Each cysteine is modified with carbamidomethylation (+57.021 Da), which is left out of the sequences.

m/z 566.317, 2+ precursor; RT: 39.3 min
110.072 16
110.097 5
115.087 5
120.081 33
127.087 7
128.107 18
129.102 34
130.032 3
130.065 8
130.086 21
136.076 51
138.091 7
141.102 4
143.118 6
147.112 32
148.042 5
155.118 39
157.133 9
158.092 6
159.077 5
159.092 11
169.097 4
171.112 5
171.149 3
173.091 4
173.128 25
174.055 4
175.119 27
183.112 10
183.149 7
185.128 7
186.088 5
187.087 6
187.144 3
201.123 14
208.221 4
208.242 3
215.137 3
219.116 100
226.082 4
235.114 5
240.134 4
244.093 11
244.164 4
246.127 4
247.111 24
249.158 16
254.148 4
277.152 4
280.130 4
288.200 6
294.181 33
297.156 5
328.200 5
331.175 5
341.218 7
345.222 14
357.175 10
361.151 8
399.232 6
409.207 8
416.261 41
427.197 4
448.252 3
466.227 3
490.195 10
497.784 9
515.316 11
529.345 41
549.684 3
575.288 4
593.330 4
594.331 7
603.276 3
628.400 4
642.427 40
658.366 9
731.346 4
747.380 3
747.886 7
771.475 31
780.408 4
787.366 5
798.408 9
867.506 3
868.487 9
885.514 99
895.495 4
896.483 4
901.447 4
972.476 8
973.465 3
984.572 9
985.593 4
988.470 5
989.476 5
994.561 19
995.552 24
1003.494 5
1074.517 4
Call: M[Oxidation]VNELIAGLR
P(correct): 99%
Modifications: oxidation on M1
Elemental formula: C48H86N14O15S
Calculated mass: 1130.6118 Da
Intensity explained: 42%
Bonds covered: 9 of 9
Termini: one end was not made by the enzyme
Order not fixed by the main ion series: none
Ions assigned: 175.119: y1; 288.200: y2; 345.222: y3; 416.261: y4; 529.345: y5; 642.427: y6; 771.475: y7; 885.514: y8; 984.572: y9; 247.111: b2; 361.151: b3; 490.195: b4; 603.276: b5; 158.092: y1-NH3; 328.200: y3-NH3; 399.232: y4-NH3; 867.506: y8-H2O; 868.487: y8-NH3; 183.112: b2-CH4SO; 297.156: b3-CH4SO; 219.116: a2; 575.288: a5; 357.175: internal NEL

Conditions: Proteins were subjected to digestion with trypsin. Fragmentation by HCD; spectra measured on Q Exactive.